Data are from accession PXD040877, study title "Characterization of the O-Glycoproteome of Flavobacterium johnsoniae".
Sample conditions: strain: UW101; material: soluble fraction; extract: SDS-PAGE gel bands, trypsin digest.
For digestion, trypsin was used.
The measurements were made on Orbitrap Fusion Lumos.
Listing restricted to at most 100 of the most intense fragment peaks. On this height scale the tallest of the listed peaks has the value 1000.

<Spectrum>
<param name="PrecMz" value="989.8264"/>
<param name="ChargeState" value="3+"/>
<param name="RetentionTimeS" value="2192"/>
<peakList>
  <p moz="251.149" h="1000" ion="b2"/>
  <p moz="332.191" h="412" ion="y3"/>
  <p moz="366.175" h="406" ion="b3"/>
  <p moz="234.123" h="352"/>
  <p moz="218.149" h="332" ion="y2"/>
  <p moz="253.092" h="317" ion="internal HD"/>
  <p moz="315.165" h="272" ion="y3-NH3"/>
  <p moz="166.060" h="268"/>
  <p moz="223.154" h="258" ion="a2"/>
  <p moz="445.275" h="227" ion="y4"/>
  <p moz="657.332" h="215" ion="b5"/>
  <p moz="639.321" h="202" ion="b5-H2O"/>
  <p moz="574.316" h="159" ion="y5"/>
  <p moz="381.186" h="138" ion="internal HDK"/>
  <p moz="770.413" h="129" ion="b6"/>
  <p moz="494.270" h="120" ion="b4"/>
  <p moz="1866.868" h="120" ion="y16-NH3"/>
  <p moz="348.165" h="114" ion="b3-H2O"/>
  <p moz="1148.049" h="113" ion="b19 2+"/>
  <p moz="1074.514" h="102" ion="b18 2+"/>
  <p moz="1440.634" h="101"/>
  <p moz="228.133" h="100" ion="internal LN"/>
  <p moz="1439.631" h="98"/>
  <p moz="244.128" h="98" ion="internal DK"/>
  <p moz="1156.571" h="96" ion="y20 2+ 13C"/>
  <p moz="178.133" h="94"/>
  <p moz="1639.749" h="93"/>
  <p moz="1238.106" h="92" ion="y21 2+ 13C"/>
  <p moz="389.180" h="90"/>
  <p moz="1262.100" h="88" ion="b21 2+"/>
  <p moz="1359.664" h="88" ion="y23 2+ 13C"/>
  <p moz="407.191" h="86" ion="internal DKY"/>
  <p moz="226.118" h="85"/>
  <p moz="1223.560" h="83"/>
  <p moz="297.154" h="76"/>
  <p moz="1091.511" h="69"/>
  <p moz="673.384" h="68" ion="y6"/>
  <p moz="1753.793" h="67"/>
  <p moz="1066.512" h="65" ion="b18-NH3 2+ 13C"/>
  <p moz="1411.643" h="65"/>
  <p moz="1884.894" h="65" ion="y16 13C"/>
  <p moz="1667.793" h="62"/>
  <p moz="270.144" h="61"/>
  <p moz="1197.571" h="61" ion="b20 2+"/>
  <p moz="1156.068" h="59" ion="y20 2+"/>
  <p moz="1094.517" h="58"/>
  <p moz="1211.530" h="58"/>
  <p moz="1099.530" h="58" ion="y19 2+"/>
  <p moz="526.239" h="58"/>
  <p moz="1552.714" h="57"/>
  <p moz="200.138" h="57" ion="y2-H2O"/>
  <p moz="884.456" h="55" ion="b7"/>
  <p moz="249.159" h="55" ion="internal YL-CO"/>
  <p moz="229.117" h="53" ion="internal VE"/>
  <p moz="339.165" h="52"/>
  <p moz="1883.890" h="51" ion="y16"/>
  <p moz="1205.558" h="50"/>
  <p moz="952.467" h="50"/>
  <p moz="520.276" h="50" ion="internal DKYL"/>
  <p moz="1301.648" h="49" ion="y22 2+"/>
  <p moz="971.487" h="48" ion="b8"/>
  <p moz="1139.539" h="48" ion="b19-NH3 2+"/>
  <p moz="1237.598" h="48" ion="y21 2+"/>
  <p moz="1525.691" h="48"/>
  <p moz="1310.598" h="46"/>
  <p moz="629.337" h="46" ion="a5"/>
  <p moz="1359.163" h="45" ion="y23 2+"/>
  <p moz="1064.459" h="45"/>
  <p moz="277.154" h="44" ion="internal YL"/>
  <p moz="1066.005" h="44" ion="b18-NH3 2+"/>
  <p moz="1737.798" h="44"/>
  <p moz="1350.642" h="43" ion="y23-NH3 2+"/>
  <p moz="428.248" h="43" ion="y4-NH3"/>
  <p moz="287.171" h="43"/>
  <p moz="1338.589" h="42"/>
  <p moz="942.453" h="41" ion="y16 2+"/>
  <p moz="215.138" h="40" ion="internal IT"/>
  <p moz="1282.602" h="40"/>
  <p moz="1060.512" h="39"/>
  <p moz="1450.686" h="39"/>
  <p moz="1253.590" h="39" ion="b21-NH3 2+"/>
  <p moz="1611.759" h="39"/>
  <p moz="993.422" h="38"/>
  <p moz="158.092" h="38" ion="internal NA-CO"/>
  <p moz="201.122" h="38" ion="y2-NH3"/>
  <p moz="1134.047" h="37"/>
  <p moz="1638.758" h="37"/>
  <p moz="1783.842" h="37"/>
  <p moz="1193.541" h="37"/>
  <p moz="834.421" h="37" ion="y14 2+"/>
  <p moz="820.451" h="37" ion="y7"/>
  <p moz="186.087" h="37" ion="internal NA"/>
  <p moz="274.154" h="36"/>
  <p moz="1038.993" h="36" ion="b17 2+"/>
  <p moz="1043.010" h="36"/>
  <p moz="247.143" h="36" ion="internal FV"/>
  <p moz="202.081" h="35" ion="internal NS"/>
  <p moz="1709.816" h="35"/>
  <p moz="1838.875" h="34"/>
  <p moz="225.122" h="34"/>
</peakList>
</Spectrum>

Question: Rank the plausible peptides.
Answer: LHDKYLNSITDETERFNAFVEINAK
Conf.: high
Close rivals: -

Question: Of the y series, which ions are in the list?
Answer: y2, y3, y4, y5, y6, y7, y14, y16, y19, y20, y21, y22 and y23.